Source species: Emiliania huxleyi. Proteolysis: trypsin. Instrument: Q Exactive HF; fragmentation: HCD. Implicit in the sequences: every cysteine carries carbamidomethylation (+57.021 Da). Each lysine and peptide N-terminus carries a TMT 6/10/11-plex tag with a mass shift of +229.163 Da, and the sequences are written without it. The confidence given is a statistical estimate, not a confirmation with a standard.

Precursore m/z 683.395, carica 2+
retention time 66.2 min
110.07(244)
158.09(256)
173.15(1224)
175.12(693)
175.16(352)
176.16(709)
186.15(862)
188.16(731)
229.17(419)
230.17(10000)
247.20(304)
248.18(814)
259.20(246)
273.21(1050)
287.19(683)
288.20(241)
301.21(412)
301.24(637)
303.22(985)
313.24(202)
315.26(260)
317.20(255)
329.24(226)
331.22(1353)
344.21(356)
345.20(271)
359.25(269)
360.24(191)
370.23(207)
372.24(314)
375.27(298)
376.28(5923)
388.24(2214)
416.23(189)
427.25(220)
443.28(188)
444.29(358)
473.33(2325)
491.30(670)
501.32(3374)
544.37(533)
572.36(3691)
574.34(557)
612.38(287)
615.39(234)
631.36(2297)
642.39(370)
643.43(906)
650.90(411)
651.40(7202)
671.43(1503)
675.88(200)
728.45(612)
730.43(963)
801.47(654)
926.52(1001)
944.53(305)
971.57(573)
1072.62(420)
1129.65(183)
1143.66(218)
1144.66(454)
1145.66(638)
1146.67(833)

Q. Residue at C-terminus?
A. Lysine (K).

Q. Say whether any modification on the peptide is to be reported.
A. Yes, oxidation on M7.

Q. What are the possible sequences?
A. TGLAVGM[+15.9949]DK (99%)

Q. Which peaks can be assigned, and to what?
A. 376.28 = y_1; 491.30 = y_2; 331.22 = b_1; 388.24 = b_2; 501.32 = b_3; 572.36 = b_4; 671.43 = b_5; 728.45 = b_6; 359.25 = y_1-NH3; 574.34 = y_3-CH4SO; 631.36 = y_4-CH4SO; 730.43 = y_5-CH4SO; 801.47 = y_6-CH4SO; 971.57 = y_8-CH4SO; 370.23 = b_2-H2O; 926.52 = b_8-CH4SO; 303.22 = a_1; 360.24 = a_2; 473.33 = a_3; 544.37 = a_4; 643.43 = a_5; 651.40 = precursor-CH4SO++; 230.17 = intact tag

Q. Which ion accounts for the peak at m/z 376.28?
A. m/z 376.28 corresponds to y_1, i.e. the last residue (K), charge 1+.

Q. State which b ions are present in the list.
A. b1, b2, b3, b4, b5 and b6.

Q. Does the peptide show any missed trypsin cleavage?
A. It has none.